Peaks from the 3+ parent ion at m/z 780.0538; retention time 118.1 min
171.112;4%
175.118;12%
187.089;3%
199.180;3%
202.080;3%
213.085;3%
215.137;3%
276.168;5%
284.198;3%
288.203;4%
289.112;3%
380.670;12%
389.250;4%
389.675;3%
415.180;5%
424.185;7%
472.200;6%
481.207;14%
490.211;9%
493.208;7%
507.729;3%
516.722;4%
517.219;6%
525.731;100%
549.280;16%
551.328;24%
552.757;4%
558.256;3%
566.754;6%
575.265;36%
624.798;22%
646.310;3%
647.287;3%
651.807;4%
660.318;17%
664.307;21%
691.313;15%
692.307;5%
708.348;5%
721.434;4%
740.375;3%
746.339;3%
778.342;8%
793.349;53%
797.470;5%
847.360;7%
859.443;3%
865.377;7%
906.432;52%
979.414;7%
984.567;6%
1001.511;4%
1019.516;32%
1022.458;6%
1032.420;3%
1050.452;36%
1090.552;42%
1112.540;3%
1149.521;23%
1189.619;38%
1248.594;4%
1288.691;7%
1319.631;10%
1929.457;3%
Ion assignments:
175.12  y1+ +R
288.20  y2+ +I
389.25  y3+ +T
549.28  y4+ +C(cam)
664.31  y5+ +D
793.35  y6+ +E
906.43  y7+ +L
1019.52  y8+ +I
1090.55  y9+ +A
1189.62  y10+ +V
1288.69  y11+ +V
424.19  b3+ +M(ox)LY
493.21  b4+ +S(-h2o)
691.31  b6+ +PT
778.34  b7+ +S
865.38  b8+ +S
979.41  b9+ +N
1050.45  b10+ +A
1149.52  b11+ +V
1248.59  b12+ +V
1319.63  b13+ +A
647.29  y5-NH3+
1001.51  y8-H2O+
847.36  b8-H2O+
1022.46  a10+
171.11  internal AV
202.08  internal SN
215.14  internal TI
284.20  internal VAI
289.11  internal SSN
Candidates, best first:
1. M(ox)LYS(-h2o)PTSSNAVVAILEDC(cam)TIR (40%)
2. M(ox)LYSPT(-h2o)SSNAVVAILEDC(cam)TIR (20%)
3. M(ox)LYSPTS(-h2o)SNAVVAILEDC(cam)TIR (20%)
4. M(ox)LYSPTSS(-h2o)NAVVAILEDC(cam)TIR (5%)
Observed mass: 2337.140 Da

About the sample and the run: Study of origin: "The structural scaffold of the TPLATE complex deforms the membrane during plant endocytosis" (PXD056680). Species: Arabidopsis thaliana. The protein sample was treated with trypsin for digestion.